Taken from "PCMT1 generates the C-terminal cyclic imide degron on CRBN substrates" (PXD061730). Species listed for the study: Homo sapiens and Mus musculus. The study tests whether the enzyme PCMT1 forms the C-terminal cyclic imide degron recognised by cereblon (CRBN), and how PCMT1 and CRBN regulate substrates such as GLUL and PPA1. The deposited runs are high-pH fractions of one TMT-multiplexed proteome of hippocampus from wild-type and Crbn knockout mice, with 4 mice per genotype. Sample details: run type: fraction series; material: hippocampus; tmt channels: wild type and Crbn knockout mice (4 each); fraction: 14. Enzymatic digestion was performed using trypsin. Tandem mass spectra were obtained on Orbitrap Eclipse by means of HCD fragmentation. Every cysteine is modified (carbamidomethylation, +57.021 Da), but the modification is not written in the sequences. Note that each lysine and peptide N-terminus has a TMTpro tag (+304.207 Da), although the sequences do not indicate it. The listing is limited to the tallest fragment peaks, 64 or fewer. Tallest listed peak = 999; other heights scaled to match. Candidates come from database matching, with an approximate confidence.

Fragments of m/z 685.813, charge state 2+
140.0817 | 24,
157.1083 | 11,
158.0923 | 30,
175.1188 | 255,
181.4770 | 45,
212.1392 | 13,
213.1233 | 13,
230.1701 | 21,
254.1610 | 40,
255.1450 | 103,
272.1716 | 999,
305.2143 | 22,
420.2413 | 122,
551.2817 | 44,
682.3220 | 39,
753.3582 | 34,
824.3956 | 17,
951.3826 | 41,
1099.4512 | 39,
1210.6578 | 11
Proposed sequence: N[+0.9840]MMAACDPR [0.99]
Calculated mass: 1369.6113 Da
Explained intensity: 93%
Backbone bonds with an ion: 7 of 8
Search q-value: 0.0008
Order not fixed by the main ion series: C6-D7
Peak labels: 175.1188 [y1], 272.1716 [y2], 951.3826 [y8], 420.2413 [b1], 551.2817 [b2], 682.3220 [b3], 753.3582 [b4], 824.3956 [b5], 1099.4512 [b7], 157.1083 [y1-H2O], 158.0923 [y1-NH3], 254.1610 [y2-H2O], 255.1450 [y2-NH3], 305.2143 [whole tag]